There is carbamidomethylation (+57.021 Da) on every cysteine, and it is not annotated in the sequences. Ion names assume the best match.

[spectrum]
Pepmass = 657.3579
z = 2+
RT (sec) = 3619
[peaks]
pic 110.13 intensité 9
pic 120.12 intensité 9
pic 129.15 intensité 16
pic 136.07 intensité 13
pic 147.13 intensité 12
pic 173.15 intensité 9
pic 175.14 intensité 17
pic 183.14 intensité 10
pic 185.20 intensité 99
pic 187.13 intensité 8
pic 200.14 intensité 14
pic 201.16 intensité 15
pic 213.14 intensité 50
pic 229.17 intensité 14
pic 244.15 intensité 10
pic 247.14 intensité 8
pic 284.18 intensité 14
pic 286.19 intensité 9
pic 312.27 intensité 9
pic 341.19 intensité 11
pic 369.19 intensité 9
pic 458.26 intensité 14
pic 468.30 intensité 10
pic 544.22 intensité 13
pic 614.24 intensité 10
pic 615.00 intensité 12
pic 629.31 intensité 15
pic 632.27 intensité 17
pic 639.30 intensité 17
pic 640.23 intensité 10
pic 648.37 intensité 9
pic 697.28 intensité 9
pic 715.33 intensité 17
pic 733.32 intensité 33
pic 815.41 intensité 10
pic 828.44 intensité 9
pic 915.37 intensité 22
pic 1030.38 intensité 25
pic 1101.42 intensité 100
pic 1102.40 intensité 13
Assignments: none made
Proposed sequence: no peptide assigned
Neutral mass: 1312.701 Da

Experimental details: Sample: Salmonella phage SPN3US. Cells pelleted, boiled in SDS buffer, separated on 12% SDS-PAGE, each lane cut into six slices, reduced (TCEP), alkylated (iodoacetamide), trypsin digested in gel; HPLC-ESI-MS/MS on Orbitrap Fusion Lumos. Recorded for this sample: material: cells; medium: M9CA medium with glucose. The protein sample was treated with trypsin for digestion. The data come from Orbitrap Fusion Lumos. Expect fragment mass errors of up to 0.5 m/z.